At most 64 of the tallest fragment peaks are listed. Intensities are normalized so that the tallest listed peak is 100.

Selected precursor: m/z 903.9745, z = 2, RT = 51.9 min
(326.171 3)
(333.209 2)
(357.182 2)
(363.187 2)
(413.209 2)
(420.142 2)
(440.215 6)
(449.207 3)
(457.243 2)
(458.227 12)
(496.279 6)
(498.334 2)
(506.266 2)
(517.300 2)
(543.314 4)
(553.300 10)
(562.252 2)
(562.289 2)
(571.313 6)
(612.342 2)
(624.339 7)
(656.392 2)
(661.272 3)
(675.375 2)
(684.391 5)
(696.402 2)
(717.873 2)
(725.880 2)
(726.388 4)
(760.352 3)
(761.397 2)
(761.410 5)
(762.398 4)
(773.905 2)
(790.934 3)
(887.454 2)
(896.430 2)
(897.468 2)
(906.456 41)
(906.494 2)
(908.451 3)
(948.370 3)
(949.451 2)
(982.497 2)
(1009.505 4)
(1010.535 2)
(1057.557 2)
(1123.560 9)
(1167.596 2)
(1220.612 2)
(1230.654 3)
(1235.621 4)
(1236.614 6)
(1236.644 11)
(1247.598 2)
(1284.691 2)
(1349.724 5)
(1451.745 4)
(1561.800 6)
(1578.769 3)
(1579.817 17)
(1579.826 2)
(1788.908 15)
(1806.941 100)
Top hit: IIDYAVEELTNITGQK
Chance of being right: 60%
Explained peaks:
- b6, 675.375
- y7, 761.410
- y12-H2O, 1284.691
- parent, 1806.941

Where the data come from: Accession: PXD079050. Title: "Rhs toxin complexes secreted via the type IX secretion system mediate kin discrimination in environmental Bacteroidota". The origin of the sample is Chryseobacterium nematophagum. Sample conditions: material: culture supernatant (secreted proteins); genotype: wild type; time: overnight culture; extract: TCA precipitation. The protease here was trypsin. Instrument | timsTOF HT.